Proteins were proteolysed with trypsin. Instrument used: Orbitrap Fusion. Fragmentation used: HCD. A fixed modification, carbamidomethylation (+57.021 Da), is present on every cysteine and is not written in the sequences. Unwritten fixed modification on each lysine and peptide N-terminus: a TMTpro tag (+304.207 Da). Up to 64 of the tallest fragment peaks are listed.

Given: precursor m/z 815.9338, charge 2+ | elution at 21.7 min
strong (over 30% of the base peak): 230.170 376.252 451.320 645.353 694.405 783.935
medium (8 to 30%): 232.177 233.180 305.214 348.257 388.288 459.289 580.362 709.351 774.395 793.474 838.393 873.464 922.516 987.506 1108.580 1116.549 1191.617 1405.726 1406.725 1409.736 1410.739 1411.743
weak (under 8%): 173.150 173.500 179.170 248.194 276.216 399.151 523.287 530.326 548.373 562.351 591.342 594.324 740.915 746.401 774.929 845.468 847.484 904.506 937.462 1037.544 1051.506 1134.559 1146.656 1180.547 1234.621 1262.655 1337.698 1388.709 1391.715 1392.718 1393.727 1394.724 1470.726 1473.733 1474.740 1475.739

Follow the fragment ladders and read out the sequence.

A precursor at m/z 815.9338 with charge 2+ means a neutral mass of 1629.853 Da.

y series, read from the C-terminus, beginning at water plus a proton (19.018):
y1 451.320: +432.302 = K(+304.21)
y2 580.362: +129.042 = E
y3 694.405: +114.043 = N
y4 793.474: +99.069 = V
y5 922.516: +129.042 = E
y6 1037.544: +115.028 = D
y7 1108.580: +71.036 = A
Beyond the last y ion, up to the whole peptide (MH+): 522.28 = perhaps A + M(+15.99), or M + S, after taking off the terminal +304.21 (order unknown)

From a start of one proton (1.007), the b ions read from the N-terminal end:
b1 376.252: +375.245 = A with the terminal +304.21
b2 523.287: +147.035 = M(+15.99)
b3 594.324: +71.037 = A
b4 709.351: +115.027 = D
b5 838.393: +129.042 = E
b6 937.462: +99.069 = V
b7 1051.506: +114.044 = N
b8 1180.547: +129.041 = E
Interval from the last b ion to the full peptide (MH+ less H2O): 432.30 = K(+304.21)

Match: AM[Oxidation]ADEVNEK, calculated mass 1629.853 Da.

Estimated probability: 99%
Interpreted peaks: [(305.214, "cleaved tag"), (348.257, "a1"), (376.252, "b1"), (451.320, "y1"), (459.289, "b2-CH4SO"), (523.287, "b2"), (530.326, "b3-CH4SO"), (562.351, "y2-H2O"), (580.362, "y2"), (594.324, "b3"), (645.353, "b4-CH4SO"), (694.405, "y3"), (709.351, "b4"), (774.395, "b5-CH4SO"), (783.935, "precursor-CH4SO^2"), (793.474, "y4"), (838.393, "b5"), (873.464, "b6-CH4SO"), (904.506, "y5-H2O"), (922.516, "y5"), (937.462, "b6"), (987.506, "b7-CH4SO"), (1037.544, "y6"), (1051.506, "b7"), (1108.580, "y7"), (1116.549, "b8-CH4SO"), (1180.547, "b8"), (1191.617, "y8-CH4SO")]